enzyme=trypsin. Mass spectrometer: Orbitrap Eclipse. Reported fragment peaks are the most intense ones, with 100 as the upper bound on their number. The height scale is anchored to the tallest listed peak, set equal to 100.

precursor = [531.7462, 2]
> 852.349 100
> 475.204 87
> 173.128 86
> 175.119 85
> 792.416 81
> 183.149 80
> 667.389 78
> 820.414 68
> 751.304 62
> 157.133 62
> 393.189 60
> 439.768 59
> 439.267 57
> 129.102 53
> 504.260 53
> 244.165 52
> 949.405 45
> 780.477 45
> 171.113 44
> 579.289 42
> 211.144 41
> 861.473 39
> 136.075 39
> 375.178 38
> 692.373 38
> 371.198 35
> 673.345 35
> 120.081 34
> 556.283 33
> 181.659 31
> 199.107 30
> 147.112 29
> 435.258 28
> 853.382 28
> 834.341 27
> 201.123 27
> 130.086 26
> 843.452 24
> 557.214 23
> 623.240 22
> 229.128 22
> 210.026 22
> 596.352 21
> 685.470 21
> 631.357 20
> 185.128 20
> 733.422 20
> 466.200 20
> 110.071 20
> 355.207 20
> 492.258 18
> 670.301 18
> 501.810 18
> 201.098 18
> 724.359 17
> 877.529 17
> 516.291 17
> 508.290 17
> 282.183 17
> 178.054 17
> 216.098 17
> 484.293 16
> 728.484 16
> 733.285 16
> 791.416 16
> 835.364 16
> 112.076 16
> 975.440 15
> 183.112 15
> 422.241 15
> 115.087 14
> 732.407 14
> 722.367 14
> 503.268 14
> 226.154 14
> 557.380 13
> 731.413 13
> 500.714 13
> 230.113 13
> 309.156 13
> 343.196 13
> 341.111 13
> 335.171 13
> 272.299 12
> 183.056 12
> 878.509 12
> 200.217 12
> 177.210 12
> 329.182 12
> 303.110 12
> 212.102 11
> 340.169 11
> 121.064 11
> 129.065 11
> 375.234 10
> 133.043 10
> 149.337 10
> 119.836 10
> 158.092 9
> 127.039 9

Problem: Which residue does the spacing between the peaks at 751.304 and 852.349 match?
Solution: A residue mass of 101.048, that of threonine (T), matches the observed gap of 101.045.

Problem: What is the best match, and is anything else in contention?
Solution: IPTQDDW[Dioxidation]R (high, 90%)

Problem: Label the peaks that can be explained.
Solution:
mz,ion
158.092,y1-NH3
175.119,y1
183.149,a2
211.144,b2
375.178,y2-H2O
393.189,y2
422.241,b4-H2O
466.200,y7-H2O^2+
475.204,y7^2+
623.240,y4
670.301,b6
733.285,y5-H2O
751.304,y5
834.341,y6-H2O
852.349,y6
949.405,y7